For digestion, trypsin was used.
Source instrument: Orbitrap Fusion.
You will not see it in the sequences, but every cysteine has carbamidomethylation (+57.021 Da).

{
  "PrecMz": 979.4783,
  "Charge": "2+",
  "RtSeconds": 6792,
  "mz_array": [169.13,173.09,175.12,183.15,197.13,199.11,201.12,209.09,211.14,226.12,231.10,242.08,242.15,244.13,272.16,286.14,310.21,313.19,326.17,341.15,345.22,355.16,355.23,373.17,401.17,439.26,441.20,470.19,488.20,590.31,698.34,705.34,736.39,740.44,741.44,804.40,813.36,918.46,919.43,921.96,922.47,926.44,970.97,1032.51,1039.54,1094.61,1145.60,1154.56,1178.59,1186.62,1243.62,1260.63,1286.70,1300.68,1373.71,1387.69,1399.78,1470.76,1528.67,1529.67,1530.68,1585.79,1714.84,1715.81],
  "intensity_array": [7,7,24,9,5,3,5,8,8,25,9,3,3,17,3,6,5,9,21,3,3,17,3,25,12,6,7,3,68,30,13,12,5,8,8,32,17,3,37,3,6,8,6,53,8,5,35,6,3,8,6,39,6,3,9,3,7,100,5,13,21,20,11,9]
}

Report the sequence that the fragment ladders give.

In neutral form, the 2+ precursor at m/z 979.4783 has a mass of 1956.942 Da.

y ions: C-terminus first, starting mass water plus a proton (19.018):
y1 175.12: +156.10 = R
y3 345.22: +170.10 = maybe A + V, or G + L/I; order not shown
y5 590.31: +245.09 = maybe M + N; order not shown
y6 705.34: +115.03 = D
y7 804.40: +99.06 = V
y8 919.43: +115.03 = D
y9 1032.51: +113.08 = L/I
y10 1145.60: +113.09 = L/I
y11 1260.63: +115.03 = D
y12 1373.71: +113.08 = L/I
y13 1470.76: +97.05 = P
y14 1585.79: +115.03 = D
y15 1714.84: +129.05 = E
Intact peptide (MH+) less the final y ion: 243.11 = maybe D + K, or G + W; order not shown

Reading the b ions from the N-terminus, with a proton (1.007) as the start:
b2 244.13: +243.12 = maybe D + K, or R + S; order not shown
b3 373.17: +129.04 = E
b4 488.20: +115.03 = D
b6 698.34: +210.14 = maybe L/I + P; order not shown
b7 813.36: +115.02 = D
b8 926.44: +113.08 = L/I
b9 1039.54: +113.10 = L/I
b10 1154.56: +115.02 = D

From these steps alone: [243.12 Da]EDPLDLLDVD[245.09 Da][170.10 Da]R. Any L could be I.

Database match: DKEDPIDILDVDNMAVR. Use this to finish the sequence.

The gap of 243.12 is DK, calculated 243.122.
The gap of 245.09 is NM, calculated 245.083.
The gap of 170.10 is AV, calculated 170.106.
The peptide's calculated mass is 1956.946 Da.

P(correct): 99%
Interpreted peaks: 175.12: y_1, 183.15: internal PI-CO, 211.14: internal PI, 226.12: b_2-H2O, 244.13: b_2, 326.17: internal DPI, 345.22: y_3, 355.16: b_3-H2O, 373.17: b_3, 439.26: internal PIDI, 441.20: internal DPID, 470.19: b_4-H2O, 488.20: b_4, 590.31: y_5, 698.34: b_6, 705.34: y_6, 804.40: y_7, 813.36: b_7, 919.43: y_8, 921.96: y_16(2+), 922.47: y_16(2+) M+1, 926.44: b_8, 970.97: precursor-NH3(2+), 1032.51: y_9, 1039.54: b_9, 1145.60: y_10, 1154.56: b_10, 1260.63: y_11, 1373.71: y_12, 1470.76: y_13, 1585.79: y_14, 1714.84: y_15